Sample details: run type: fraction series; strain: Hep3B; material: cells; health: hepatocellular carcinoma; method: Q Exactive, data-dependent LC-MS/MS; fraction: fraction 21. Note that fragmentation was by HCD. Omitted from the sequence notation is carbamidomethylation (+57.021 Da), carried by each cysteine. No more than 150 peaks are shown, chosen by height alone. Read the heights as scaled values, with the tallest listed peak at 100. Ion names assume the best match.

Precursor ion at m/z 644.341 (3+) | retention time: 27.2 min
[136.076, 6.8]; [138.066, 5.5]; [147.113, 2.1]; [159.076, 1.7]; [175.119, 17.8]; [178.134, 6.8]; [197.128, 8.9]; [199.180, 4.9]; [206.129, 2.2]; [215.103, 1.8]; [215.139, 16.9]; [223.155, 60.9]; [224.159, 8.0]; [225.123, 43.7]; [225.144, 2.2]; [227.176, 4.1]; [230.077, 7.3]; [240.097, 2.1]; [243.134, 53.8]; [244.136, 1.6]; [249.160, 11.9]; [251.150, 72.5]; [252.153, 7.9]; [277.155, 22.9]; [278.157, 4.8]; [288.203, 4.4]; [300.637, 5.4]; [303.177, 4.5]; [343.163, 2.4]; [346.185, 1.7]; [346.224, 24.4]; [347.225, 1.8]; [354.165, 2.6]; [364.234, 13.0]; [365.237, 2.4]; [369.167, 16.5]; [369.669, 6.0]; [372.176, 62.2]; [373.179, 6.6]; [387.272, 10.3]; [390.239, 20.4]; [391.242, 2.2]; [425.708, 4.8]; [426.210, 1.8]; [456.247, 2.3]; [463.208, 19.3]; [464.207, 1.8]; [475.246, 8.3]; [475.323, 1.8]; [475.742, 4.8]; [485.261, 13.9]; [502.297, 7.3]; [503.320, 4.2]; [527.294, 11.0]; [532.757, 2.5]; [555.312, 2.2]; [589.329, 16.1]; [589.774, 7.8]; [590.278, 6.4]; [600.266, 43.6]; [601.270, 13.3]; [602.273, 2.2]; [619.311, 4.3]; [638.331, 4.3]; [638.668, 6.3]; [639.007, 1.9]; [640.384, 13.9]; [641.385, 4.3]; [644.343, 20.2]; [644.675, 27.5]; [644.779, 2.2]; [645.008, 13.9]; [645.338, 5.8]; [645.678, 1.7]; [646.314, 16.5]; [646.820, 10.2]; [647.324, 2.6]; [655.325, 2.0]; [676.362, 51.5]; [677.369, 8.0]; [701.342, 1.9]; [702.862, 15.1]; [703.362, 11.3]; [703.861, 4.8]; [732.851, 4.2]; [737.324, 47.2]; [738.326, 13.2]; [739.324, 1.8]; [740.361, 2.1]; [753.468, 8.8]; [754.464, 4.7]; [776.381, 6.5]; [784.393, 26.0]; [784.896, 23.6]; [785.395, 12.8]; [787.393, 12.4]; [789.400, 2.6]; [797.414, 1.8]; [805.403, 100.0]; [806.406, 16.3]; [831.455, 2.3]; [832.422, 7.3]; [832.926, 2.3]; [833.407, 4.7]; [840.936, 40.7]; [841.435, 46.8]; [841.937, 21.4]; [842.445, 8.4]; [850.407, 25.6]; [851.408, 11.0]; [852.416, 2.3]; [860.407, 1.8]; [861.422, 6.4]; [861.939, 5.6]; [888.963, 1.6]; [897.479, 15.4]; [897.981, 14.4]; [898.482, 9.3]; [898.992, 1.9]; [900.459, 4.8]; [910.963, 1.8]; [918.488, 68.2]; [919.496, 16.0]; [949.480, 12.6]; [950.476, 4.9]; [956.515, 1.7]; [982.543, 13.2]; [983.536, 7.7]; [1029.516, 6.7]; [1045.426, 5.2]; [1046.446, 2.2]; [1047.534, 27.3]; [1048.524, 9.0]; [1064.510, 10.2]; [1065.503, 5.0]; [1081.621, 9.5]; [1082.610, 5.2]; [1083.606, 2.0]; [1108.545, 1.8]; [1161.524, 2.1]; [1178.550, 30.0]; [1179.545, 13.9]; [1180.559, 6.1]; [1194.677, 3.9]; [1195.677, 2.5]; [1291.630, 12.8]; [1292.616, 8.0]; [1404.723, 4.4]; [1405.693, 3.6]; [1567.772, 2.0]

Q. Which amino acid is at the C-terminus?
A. Arginine (R).

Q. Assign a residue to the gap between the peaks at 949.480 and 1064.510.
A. The interval measures 115.030 and matches aspartate (D), residue mass 115.027.

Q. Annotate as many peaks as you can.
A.
- y(1) +R, 175.12
- y(2) +Q, 303.18
- y(3) +C, 463.21
- y(4) +H, 600.27
- y(4)²⁺, 300.64
- y(5) +H, 737.32
- y(5)²⁺, 369.17
- y(6) +L, 850.41
- y(6)²⁺, 425.71
- y(7) +V, 949.48
- y(7)²⁺, 475.25
- y(8) +D, 1064.51
- y(8)²⁺, 532.76
- y(9) +N, 1178.55
- y(9)²⁺, 589.77
- y(10) +I, 1291.63
- y(10)²⁺, 646.31
- y(11) +L, 1404.72
- y(11)²⁺, 702.86
- y(12) +Y, 1567.77
- y(12)²⁺, 784.39
- y(13)²⁺ +I, 840.94
- y(14)²⁺ +L, 897.48
- b(2) +HL, 251.15
- b(3) +I, 364.23
- b(4) +Y, 527.29
- b(5) +L, 640.38
- b(6) +I, 753.47
- b(8) +ND, 982.54
- b(9) +V, 1081.62
- b(10) +L, 1194.68
- y(9)-NH3, 1161.52
- y(13)-NH3²⁺, 832.42
- y(14)-NH3²⁺, 888.96
- b(3)-H2O, 346.22
- b(10)-NH3²⁺, 589.33
- a(2), 223.16
- precursor-H2O³⁺, 638.33
- precursor-NH3³⁺, 638.67
- precursor³⁺, 644.34
- internal LI-CO, 199.18
- internal DV, 215.10
- internal LI, 227.18
- internal ND, 230.08
- internal IY-CO, 249.16
- internal IY, 277.16
- internal IND, 343.16
- internal LIY, 390.24
- internal LIND, 456.25
- internal LIYL, 503.32
- Y immonium, 136.08
- a(2) M+1, 224.16
- b(2) M+1, 252.15
- internal IY M+1, 278.16
- b(3)-H2O M+1, 347.23
- b(3) M+1, 365.24
- y(5)²⁺ M+1, 369.67
- internal LIY M+1, 391.24
- y(6)²⁺ M+1, 426.21
- y(3) M+1, 464.21
- y(9)²⁺ M+1, 590.28
- y(4) M+1, 601.27
- y(4) M+2, 602.27
- precursor-NH3³⁺ M+1, 639.01
- b(5) M+1, 641.39
- precursor³⁺ M+1, 644.68
- precursor³⁺ M+2, 645.01
- precursor³⁺ M+3, 645.34
- y(10)²⁺ M+1, 646.82
- y(10)²⁺ M+2, 647.32
- y(11)²⁺ M+1, 703.36
- y(11)²⁺ M+2, 703.86
- y(5) M+1, 738.33
- y(5) M+2, 739.32
- y(12)²⁺ M+1, 784.90
- y(12)²⁺ M+2, 785.40
- y(13)-NH3²⁺ M+1, 832.93
- y(13)²⁺ M+1, 841.44
- y(13)²⁺ M+2, 841.94
- y(13)²⁺ M+3, 842.45
- y(6) M+1, 851.41
- y(6) M+2, 852.42
- y(14)²⁺ M+1, 897.98
- y(14)²⁺ M+2, 898.48
- y(7) M+1, 950.48
- y(9) M+1, 1179.55
- b(10) M+1, 1195.68

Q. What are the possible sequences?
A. HLIYLINDVLHHCQR
Estimated confidence: 0.99

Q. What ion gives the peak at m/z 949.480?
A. m/z 949.480 = y(7); the last 7 residues (VLHHCQR), charge 1+.

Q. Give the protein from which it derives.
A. Calcium homeostasis endoplasmic reticulum protein (CHERP, Q8IWX8), residues 213 to 227.

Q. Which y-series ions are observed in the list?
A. y1, y2, y3, y4, y5, y6, y7, y8, y9, y10, y11, y12, y13 and y14.

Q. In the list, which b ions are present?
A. b2, b3, b4, b5, b6, b8, b9 and b10.